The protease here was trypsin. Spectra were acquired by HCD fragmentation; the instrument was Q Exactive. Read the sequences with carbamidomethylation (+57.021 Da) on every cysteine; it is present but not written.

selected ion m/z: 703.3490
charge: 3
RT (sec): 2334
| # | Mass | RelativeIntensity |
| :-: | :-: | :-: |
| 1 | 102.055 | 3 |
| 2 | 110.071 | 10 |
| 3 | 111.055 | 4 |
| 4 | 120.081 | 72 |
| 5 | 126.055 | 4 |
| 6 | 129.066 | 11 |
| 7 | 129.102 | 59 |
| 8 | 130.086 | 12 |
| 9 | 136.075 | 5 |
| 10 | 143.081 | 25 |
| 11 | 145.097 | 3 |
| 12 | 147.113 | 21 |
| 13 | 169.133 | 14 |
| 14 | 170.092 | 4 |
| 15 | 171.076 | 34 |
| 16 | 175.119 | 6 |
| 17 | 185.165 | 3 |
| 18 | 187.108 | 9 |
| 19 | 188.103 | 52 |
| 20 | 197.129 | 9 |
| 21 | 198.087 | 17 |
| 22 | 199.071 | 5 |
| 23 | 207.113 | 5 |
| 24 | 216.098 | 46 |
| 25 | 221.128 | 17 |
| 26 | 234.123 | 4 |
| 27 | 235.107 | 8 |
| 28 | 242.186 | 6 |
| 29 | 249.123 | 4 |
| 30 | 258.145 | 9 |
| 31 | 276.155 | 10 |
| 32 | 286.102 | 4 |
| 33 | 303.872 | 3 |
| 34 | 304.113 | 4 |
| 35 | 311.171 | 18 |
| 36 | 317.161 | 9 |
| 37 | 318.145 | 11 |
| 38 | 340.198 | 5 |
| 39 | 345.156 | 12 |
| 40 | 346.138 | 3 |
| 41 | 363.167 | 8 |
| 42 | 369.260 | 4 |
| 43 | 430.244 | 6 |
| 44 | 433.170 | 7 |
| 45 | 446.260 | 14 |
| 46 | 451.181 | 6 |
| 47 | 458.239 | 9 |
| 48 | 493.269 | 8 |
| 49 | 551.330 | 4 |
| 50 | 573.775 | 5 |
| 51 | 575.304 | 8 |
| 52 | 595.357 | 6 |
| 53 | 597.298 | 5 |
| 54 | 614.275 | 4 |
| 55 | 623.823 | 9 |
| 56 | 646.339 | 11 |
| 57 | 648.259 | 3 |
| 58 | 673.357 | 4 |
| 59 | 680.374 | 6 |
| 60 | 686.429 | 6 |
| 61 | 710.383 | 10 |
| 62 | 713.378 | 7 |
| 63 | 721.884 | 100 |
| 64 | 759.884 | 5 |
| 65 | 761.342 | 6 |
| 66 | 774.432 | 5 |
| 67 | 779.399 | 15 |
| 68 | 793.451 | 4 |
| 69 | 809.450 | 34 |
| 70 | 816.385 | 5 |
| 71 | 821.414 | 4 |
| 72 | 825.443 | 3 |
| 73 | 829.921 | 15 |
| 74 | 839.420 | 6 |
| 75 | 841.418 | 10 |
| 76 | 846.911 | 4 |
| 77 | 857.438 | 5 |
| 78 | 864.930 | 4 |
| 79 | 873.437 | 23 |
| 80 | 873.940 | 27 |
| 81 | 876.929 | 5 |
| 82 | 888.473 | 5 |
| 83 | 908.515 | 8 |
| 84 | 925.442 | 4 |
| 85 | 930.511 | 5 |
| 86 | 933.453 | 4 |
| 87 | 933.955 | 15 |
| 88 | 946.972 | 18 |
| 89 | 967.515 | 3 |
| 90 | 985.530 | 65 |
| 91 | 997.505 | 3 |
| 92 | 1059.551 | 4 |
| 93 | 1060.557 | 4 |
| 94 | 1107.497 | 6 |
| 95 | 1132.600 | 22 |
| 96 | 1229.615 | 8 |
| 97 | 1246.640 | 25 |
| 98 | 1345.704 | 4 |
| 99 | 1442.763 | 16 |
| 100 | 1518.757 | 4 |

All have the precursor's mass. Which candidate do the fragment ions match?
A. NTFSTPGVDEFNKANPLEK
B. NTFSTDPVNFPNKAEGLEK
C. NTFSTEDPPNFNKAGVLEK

B, namely NTFSTDPVNFPNKAEGLEK. Matched b and y ions stand at 9 for A, 23 for B and 9 for C.

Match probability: 99%
Explained peaks: imm(E) (102.055) | imm(F) (120.081) | y1-18 (129.102) | y1-17 (130.086) | y1 (147.113) | internal-PV-28 (169.133) | a2 (188.103) | internal-PV (197.129) | b2-18 (198.087) | b2-17 (199.071) | internal-FS-28 (207.113) | b2 (216.098) | internal-TF-28 (221.128) | internal-FS (235.107) | internal-TF (249.123) | y2-18 (258.145) | y2 (276.155) | internal-STD-18 (286.102) | internal-STD (304.113) | internal-PVN (311.171) | internal-PNK (340.198) | b3-18 (345.156) | b3-17 (346.138) | b3 (363.167) | b4-17 (433.170) | y4 (446.260) | internal-FSTD (451.181) | internal-PVNF (458.239) | y9^2+ (493.269) | y5 (575.304) | internal-PNKAEG (597.298) | y11^2+ (623.823) | y6 (646.339) | b6-18 (648.259) | y12^2+ (673.357) | y13-17^2+ (713.378) | y13^2+ (721.884) | y7 (774.432) | y14^2+ (779.399) | y15-17^2+ (821.414) | y15^2+ (829.921) | y16-17^2+ (864.930) | y16^2+ (873.437) | y16^2+ iso1 (873.940) | y8 (888.473) | y17^2+ (946.972) | y9-18 (967.515) | y9 (985.530) | y18^2+ (997.505) | y10 (1132.600) | y11-17 (1229.615) | y11 (1246.640) | y12 (1345.704) | y13 (1442.763)
Likely co-fragmented peptide: LKNAYEESLEHLETFKR (3+), giving y1 (175.119) | b2 (242.186) | y4 (551.330) | y5 (680.374) | y6 (793.451) | y7 (930.511) | y8 (1059.551)